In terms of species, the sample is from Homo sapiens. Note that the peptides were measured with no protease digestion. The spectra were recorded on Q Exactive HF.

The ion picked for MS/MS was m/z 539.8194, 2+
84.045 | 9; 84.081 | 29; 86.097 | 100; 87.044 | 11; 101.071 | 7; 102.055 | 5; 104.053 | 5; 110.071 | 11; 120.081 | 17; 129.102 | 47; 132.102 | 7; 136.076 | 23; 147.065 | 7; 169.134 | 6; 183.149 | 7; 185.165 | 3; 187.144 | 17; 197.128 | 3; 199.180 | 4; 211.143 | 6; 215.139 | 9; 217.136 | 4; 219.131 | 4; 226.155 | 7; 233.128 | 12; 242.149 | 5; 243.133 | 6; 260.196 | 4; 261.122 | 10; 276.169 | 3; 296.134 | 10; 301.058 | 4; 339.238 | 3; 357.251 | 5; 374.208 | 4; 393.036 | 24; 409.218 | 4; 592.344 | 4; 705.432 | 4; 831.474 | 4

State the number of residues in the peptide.
9 residues long.

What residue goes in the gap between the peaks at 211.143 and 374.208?
The separation is 163.065, consistent with tyrosine (Y) at residue mass 163.063.

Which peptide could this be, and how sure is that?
{"IPYLGFKQI": "secure"}

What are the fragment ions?
84.045 = Q-NH3 immonium, 84.081 = K-NH3 immonium, 86.097 = L/I immonium, 101.071 = Q immonium, 120.081 = F immonium, 132.102 = y1, 136.076 = Y immonium, 183.149 = a2, 211.143 = b2, 242.149 = y2-H2O, 243.133 = y2-NH3, 374.208 = b3, 592.344 = y5, 705.432 = y6

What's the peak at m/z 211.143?
m/z 211.143 is due to b2, that is, the first 2 residues (IP), charge 1+.

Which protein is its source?
AT-rich interactive domain-containing protein 5B (ARID5B, Q14865), residues 342 to 350.